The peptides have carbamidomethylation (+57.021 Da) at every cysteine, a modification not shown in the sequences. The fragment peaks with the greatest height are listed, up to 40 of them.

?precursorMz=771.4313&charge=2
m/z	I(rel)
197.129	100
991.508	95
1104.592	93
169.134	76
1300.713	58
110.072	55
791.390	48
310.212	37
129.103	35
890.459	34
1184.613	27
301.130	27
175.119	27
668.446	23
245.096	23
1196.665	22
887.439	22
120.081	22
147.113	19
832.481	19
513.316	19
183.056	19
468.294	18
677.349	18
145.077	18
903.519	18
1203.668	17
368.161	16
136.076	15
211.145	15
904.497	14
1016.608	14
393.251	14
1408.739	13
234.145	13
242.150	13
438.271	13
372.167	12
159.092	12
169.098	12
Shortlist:
1) AGIPVITVNSGAEVSK | 0.99
PTMs: none
Calculated mass: 1540.8461 Da
Precursor mass error: +1.3 ppm
Bonds covered: 9 of 15
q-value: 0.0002
Organism: Streptomyces rimosus
Measured neutral mass: 1540.848 Da
Order not shown by the fragments: A1-I3, S10-V14
What each peak is: 991.508 [y_10]; 1104.592 [y_11]; 1300.713 [y_13]; 791.390 [y_8]; 310.212 [internal IPV]; 129.103 [y_1-H2O]; 890.459 [y_9]; 147.113 [y_1]; 677.349 [y_7]; 1203.668 [y_12]; 234.145 [y_2]; 242.150 [b_3]; 438.271 [b_5]

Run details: Sampled organism(s): Streptomyces rimosus subsp. rimosus. Sample conditions: material: cells. Proteins were subjected to digestion with trypsin. Data acquired on Q Exactive HF. Fragment peaks have been charge-reduced to 1+ wherever their charge could be determined.